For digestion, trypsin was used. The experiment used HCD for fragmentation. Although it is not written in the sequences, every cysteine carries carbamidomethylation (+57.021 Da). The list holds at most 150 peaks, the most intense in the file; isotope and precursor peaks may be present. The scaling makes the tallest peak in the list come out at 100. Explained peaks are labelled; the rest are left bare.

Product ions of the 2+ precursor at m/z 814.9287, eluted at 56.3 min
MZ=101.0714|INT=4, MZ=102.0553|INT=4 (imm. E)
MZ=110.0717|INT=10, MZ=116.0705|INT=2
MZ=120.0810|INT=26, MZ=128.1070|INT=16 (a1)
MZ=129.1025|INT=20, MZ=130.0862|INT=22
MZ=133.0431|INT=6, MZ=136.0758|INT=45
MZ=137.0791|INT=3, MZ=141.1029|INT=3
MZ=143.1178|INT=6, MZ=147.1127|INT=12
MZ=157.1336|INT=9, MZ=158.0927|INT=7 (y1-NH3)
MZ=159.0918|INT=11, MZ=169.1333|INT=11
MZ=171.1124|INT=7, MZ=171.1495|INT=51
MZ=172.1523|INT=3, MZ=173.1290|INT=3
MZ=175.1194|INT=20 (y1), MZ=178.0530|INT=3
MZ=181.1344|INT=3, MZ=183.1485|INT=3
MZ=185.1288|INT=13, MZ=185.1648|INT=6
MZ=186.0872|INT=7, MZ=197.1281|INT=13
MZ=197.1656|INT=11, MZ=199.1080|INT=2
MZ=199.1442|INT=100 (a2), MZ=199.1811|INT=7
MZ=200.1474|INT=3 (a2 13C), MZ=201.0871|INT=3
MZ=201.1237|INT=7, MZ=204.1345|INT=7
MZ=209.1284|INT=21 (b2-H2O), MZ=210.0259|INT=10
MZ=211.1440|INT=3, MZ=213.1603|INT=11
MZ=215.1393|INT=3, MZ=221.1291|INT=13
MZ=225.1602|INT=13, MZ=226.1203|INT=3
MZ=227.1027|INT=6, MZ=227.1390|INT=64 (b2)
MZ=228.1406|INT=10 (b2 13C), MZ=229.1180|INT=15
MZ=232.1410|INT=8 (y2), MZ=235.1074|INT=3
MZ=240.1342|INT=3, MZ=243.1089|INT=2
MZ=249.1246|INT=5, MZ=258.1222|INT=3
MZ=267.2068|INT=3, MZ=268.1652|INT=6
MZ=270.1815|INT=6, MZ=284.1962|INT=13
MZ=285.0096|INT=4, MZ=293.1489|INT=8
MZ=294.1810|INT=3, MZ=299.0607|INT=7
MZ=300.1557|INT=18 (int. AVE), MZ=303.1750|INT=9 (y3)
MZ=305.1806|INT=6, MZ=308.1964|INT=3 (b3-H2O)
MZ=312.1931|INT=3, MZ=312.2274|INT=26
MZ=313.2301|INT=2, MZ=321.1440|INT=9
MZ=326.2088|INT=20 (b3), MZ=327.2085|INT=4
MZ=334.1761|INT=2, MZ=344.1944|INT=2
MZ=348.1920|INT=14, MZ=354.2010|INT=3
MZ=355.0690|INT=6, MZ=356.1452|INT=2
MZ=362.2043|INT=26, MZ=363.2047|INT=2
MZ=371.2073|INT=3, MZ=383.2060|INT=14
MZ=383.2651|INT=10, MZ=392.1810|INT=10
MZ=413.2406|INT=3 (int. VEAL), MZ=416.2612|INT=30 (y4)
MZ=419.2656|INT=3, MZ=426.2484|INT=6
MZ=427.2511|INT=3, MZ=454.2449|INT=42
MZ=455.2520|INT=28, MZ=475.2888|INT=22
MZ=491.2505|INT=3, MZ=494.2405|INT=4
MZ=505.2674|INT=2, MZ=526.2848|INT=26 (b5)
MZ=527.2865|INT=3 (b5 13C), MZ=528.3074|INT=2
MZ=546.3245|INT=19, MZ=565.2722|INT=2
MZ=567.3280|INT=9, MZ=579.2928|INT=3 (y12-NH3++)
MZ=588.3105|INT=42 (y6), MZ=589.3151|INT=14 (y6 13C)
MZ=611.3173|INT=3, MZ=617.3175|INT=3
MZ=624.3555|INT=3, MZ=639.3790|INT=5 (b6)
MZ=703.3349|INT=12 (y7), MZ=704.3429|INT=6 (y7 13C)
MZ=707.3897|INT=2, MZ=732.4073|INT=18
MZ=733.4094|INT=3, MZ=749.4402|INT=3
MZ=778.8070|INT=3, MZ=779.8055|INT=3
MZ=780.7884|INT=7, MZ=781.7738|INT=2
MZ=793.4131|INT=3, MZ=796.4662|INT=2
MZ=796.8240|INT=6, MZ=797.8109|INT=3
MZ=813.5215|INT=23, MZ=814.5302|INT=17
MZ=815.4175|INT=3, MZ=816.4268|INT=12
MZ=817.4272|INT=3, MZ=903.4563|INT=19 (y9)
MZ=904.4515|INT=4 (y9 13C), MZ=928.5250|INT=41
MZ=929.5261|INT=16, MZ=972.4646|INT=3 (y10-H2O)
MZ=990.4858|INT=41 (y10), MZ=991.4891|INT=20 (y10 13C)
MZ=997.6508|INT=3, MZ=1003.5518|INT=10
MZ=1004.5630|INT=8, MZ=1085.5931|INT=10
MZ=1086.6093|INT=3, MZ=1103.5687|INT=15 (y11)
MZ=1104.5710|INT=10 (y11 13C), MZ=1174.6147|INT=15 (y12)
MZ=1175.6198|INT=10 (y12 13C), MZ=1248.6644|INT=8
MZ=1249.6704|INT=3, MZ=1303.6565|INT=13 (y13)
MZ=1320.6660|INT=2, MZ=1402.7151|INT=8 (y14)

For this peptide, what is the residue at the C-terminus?
Arginine [R].

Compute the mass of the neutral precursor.
A neutral mass of 1627.843 Da follows from (m/z − 1.00728) × 2.

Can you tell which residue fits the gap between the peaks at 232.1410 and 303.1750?
The gap is 71.0340, which matches alanine (A), residue mass 71.0371.

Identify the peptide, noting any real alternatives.
(ac)-LAVEALSSLDGDLAGR, probability 99%